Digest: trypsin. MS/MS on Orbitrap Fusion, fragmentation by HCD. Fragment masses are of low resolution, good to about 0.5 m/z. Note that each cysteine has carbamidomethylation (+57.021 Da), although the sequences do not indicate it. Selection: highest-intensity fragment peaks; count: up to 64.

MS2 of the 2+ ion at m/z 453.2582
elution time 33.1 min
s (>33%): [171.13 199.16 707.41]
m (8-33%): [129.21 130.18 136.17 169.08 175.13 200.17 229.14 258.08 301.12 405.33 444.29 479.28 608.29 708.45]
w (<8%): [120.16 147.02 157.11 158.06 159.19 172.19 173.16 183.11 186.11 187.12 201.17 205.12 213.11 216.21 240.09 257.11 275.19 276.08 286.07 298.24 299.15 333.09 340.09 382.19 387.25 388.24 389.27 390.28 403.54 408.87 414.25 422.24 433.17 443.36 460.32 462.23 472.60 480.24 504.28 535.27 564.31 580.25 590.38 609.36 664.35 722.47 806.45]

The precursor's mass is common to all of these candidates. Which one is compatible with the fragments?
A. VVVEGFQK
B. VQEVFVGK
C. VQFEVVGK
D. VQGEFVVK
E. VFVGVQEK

Choose A, VVVEGFQK. Matched b and y ions by option: 11 for A, 5 for B, 6 for C, 5 for D and 4 for E.

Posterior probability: 99%
Peak assignments: imm. F (120.16), y1-H2O (129.21), a2 (171.13), b2 (199.16), y2-NH3 (258.08), y2 (275.19), b3 (298.24), y3-NH3 (405.33), y3 (422.24), prec-H2O++ (444.29), y4-NH3 (462.23), y4 (479.28), y4 13C (480.24), y5-H2O (590.38), y5 (608.29), y5 13C (609.36), y6 (707.41), y6 13C (708.45), y7 (806.45)